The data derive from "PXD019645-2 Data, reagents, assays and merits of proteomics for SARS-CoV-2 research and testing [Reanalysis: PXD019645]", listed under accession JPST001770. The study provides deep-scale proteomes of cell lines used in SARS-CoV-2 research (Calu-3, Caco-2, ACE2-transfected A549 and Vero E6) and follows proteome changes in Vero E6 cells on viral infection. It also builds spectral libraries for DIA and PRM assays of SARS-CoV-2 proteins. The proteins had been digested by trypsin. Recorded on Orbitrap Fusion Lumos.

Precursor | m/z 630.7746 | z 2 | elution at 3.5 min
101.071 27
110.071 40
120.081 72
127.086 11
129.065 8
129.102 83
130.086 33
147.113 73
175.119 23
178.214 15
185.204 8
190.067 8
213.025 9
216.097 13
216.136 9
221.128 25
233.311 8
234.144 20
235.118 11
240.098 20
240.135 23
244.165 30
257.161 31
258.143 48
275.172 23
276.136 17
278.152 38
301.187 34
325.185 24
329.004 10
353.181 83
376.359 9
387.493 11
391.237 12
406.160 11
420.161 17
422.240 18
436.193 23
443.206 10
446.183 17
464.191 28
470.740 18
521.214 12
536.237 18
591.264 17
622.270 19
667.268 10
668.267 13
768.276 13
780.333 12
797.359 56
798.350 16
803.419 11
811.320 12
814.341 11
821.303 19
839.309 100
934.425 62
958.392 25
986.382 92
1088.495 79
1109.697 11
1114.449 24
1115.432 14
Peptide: GDGPHGSC(+57.02)AFQK [secure]
Mods: carbamidomethylation on C8
Molecular formula: C52H77N17O18S
Error: -0.5 ppm
Cleavages seen: 8 of 11
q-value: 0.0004
Order not shown by the fragments: G1-D2, G3-P4, S7-C8
Interpreted peaks:
101.07  Imm-Q
110.07  Imm-H
120.08  Imm-F
129.10  y1-H2O
130.09  y1-NH3
147.11  y1
235.12  internal PH
257.16  y2-H2O
258.14  y2-NH3
275.17  y2
276.14  internal FQ
420.16  b9(2+)
422.24  y3
436.19  a5
446.18  b5-H2O
464.19  b5
521.21  b6
536.24  y10-NH3(2+)
622.27  precursor-NH3(2+)
768.28  b8
780.33  y7-NH3
797.36  y7
811.32  a9
821.30  b9-H2O
839.31  b9
934.43  y8
958.39  a10
986.38  b10
1088.50  y10
1114.45  b11